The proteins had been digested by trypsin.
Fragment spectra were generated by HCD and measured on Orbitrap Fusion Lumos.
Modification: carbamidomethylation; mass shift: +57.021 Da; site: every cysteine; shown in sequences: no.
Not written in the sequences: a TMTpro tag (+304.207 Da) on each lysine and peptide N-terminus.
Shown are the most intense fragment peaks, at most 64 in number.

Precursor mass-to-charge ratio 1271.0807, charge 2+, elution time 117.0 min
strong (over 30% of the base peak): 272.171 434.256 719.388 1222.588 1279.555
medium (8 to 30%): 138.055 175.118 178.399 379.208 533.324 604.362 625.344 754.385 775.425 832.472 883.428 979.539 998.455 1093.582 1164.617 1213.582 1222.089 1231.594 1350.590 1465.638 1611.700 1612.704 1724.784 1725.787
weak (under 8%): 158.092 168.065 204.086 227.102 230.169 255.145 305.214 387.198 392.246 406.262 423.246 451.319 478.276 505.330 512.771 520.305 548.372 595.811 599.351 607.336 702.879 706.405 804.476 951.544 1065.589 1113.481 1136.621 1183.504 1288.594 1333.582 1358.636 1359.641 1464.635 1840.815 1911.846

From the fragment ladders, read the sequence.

For precursor m/z 1271.0807 and charge 2+: neutral mass 2540.147 Da.

We read the y series from the C-terminus, starting from water plus a proton (19.018):
y1 175.118: +156.100 = R
y3 379.208: +204.090 = possibly F + G (order not shown)
y4 478.276: +99.068 = V
y5 625.344: +147.068 = F
y6 754.385: +129.041 = E
y7 883.428: +129.043 = E
y8 998.455: +115.027 = D
y9 1113.481: +115.026 = D
From the final y ion to the whole peptide (MH+): 1427.67 = a gap of unknown composition

Reading the b ions from the N-terminus, with a proton (1.007) as the start:
b1 434.256: +433.249 = E with the terminal +304.21
b2 533.324: +99.068 = V
b3 604.362: +71.038 = A
b4 719.388: +115.026 = D
b5 832.472: +113.084 = L/I
b6 979.539: +147.067 = F
b7 1093.582: +114.043 = N
b8 1164.617: +71.035 = A

Given the precursor mass, the b ion at 1164.617 and the y ion at 1113.481 break bonds that are 264.06 apart: a gap of unknown composition

Together the steps give EVADLFNA<264.06>DDEEFV<204.090>R, with each open stretch written as its mass. Read L as L or I.

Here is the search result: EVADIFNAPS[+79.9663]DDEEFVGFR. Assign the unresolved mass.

PS[+79.9663] weighs 264.051, for the gap of 264.06.
GF weighs 204.090, for the gap of 204.090.
Peptide mass: 2540.143 Da (calculated).

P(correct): 99%
Peaks accounted for:
y1 +R	175.118
y3 +GF	379.208
y4 +V	478.276
y5 +F	625.344
y6 +E	754.385
y7 +E	883.428
y8 +D	998.455
y9 +D	1113.481
b1 +E	434.256
b2 +V	533.324
b3 +A	604.362
b4 +D	719.388
b5 +I	832.472
b6 +F	979.539
b7 +N	1093.582
b8 +A	1164.617
y1-NH3	158.092
y11-H3PO4	1279.555
y12-H3PO4	1350.590
y13-H3PO4	1464.635
y14-H3PO4	1611.700
y15-H3PO4	1724.784
a1	406.262
a2	505.330
a5	804.476
a6	951.544
a7	1065.589
a8	1136.621
precursor-H3PO4++	1222.089
whole tag	305.214
y13-H3PO4 isotope	1465.638
y14-H3PO4 isotope	1612.704